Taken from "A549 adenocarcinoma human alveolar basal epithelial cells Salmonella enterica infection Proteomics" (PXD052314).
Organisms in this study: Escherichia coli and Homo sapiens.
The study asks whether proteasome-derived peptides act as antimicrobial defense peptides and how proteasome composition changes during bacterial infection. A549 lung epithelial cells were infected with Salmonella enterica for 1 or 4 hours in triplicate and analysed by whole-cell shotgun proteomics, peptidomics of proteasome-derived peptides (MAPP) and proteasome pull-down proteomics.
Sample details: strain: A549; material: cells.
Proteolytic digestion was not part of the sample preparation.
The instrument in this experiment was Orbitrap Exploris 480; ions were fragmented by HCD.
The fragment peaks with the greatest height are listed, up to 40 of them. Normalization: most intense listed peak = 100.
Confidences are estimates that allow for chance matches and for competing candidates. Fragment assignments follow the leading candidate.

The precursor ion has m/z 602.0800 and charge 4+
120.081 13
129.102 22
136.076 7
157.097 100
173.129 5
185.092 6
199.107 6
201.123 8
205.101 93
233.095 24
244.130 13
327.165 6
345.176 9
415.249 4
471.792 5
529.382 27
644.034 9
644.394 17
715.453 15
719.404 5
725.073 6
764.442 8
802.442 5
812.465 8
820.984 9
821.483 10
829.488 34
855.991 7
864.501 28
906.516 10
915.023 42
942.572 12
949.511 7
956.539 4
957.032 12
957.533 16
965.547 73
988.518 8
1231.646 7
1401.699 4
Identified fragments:
mz,ion
529.382,y4
715.453,y6
829.488,y7
415.249,y7(2+)
942.572,y8
471.792,y8(2+)
764.442,y13(2+)
820.984,y14(2+)
864.501,y15(2+)
915.023,y16(2+)
965.547,y17(2+)
644.034,y17(3+)
725.073,y20(3+)
233.095,b2
812.465,y7-NH3
855.991,y15-NH3(2+)
906.516,y16-NH3(2+)
956.539,y17-H2O(2+)
957.032,y17-NH3(2+)
205.101,a2
802.442,parent(3+)
129.102,internal GV-CO
157.097,internal GV
173.129,internal VT-CO
201.123,internal VT
244.130,internal SGV
345.176,internal SGVT
120.081,imm(F)
821.483,y14(2+) M+1
957.533,y17-NH3(2+) M+1
Proposed peptides: {"TMSGVTTSLRFPGQLNADLRKL": "90%"}
Mods: none
Calculated monoisotopic mass: 2404.2897 Da
Share of listed intensity explained: 90%
Backbone bonds with an ion: 10 of 21
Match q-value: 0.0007
Neutral mass: 2404.291 Da